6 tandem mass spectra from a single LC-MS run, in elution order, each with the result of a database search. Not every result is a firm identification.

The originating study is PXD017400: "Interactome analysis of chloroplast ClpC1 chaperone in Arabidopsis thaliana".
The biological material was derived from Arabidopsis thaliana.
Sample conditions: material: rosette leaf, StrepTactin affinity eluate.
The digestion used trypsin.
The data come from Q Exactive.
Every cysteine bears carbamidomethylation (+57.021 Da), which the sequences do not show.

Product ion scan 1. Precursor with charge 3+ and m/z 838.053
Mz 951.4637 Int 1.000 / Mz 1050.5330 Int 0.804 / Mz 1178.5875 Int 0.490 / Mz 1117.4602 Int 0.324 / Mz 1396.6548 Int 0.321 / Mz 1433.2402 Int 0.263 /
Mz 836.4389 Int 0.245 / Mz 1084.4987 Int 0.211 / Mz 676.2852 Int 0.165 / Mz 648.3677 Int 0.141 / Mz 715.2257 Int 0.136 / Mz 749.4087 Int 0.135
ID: ANAASDEKEAESMQVDSTATTVEK
P(correct): 90%
PTMs: none
Elemental formula: C100H166N28O45S
Monoisotopic mass: 2511.1283 Da
Fragment assignments: {"648.3677": "y6", "749.4087": "y7", "836.4389": "y8", "951.4637": "y9", "1050.5330": "y10", "1178.5875": "y11", "1396.6548": "y13", "1084.4987": "y20-17^2"}

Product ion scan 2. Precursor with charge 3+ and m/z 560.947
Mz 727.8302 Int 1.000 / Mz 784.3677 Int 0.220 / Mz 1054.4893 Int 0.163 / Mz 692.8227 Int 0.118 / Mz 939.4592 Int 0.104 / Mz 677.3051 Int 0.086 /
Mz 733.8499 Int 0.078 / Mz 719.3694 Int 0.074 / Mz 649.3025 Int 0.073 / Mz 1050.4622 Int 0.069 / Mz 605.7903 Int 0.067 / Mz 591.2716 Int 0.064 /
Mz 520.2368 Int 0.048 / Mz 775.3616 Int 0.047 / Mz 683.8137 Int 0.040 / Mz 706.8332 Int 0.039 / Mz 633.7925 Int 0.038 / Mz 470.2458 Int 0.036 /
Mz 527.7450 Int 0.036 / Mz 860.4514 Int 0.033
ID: LLTSRFENEADETR
P(correct): 90%
PTMs: none
Elemental formula: C70H113N21O27
Monoisotopic mass: 1679.8115 Da
Fragment assignments: {"520.2368": "y4", "591.2716": "y5", "633.7925": "y10^2", "677.3051": "y11^2", "727.8302": "y12^2", "784.3677": "y13^2", "775.3616": "y13-18^2"}

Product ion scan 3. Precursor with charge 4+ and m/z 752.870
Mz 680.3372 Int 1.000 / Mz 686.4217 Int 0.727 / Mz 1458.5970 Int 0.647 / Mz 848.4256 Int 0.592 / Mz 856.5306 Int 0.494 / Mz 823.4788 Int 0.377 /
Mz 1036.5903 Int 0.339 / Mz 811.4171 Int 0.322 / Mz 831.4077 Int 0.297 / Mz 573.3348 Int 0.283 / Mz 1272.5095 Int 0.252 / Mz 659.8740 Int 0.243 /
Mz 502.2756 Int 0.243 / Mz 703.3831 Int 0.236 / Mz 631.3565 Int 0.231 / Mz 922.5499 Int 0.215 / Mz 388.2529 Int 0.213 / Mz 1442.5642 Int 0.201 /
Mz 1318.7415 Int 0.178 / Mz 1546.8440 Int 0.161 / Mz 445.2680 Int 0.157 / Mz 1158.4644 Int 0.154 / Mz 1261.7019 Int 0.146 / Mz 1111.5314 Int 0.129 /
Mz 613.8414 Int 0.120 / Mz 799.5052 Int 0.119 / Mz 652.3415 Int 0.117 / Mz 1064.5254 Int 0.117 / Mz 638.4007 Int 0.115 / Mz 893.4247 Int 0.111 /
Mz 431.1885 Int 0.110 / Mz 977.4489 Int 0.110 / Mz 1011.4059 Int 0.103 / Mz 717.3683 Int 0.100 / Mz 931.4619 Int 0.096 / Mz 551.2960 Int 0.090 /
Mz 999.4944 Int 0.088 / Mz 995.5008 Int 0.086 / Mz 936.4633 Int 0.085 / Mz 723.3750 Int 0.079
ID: VHLSGGEPAFDNYDTSGPQNVNAHIGLAK
P(correct): 99%
PTMs: none
Elemental formula: C131H198N38O44
Monoisotopic mass: 3007.4424 Da
Fragment assignments: {"388.2529": "y4", "638.4007": "y6", "823.4788": "y8", "922.5499": "y9", "1036.5903": "y10", "1261.7019": "y12", "631.3565": "y12^2", "1318.7415": "y13", "659.8740": "y13^2", "703.3831": "y14^2", "811.4171": "y16^2", "551.2960": "b6", "680.3372": "b7", "848.4256": "b9", "995.5008": "b10", "893.4247": "b26^3", "652.3415": "a7"}
Probable second peptide in the scan: DATEVNHEDFNEGIIQVQAK (3+), giving y5 573.3348, y6 686.4217, y7 799.5052, y8 856.5306, b9 1011.4059, b11 1272.5095

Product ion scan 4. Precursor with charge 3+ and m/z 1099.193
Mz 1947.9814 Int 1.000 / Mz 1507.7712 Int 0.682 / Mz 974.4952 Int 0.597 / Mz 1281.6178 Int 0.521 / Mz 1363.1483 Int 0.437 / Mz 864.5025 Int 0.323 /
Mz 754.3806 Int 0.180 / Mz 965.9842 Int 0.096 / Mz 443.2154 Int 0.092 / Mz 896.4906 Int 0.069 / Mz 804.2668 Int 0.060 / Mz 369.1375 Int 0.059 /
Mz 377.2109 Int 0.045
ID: ALEEQYGGEEELPQTNPGFNNNPPFKFTK
P(correct): 60%
Fragment assignments: {"864.5025": "y7", "1507.7712": "y13", "754.3806": "y13^2", "1947.9814": "y17", "974.4952": "y17^2", "1281.6178": "y23^2", "1363.1483": "y24^2", "443.2154": "b4", "965.9842": "y17-17^2"}

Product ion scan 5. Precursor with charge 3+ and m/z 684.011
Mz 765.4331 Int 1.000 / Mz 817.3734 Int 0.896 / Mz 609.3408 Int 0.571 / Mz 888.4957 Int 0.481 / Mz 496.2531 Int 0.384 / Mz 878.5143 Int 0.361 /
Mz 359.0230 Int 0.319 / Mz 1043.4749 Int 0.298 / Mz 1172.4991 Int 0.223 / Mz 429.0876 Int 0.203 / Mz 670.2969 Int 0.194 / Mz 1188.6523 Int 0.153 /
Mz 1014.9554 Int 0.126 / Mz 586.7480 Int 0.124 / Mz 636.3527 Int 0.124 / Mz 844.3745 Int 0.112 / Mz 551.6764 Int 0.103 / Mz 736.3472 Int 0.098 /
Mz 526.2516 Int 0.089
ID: M(+15.99)TNHGLFPEELGVLASYR
P(correct): 90%
PTMs: oxidation on M1
Elemental formula: C91H140N24O28S
Monoisotopic mass: 2048.9990 Da
Fragment assignments: {"496.2531": "y4", "609.3408": "y5", "765.4331": "y7", "878.5143": "y8", "670.2969": "b6", "817.3734": "b7", "1043.4749": "b9", "1172.4991": "b10", "586.7480": "b10^2", "526.2516": "PEELG internal"}

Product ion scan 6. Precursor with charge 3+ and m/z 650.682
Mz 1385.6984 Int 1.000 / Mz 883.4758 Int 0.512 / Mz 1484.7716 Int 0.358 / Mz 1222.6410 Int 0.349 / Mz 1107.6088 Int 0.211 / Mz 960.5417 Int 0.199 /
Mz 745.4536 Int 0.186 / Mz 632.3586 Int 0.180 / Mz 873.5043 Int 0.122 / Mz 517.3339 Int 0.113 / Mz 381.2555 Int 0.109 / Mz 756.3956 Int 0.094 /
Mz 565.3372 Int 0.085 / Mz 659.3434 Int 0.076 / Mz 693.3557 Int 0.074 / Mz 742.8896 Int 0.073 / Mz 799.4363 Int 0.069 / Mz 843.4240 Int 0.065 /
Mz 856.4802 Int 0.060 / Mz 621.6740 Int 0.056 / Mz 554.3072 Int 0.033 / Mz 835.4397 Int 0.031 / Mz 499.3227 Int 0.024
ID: SPPALVYDFSQLDEKLK
P(correct): 99%
PTMs: none
Elemental formula: C90H140N20O28
Monoisotopic mass: 1949.0146 Da
Fragment assignments: {"517.3339": "y4", "632.3586": "y5", "745.4536": "y6", "873.5043": "y7", "960.5417": "y8", "1107.6088": "y9", "554.3072": "y9^2", "1222.6410": "y10", "1385.6984": "y11", "693.3557": "y11^2", "1484.7716": "y12", "742.8896": "y12^2", "799.4363": "y13^2", "883.4758": "y15^2", "621.6740": "y16^3", "565.3372": "b6", "843.4240": "b8", "499.3227": "y4-18", "856.4802": "y7-17", "659.3434": "PALVYD internal"}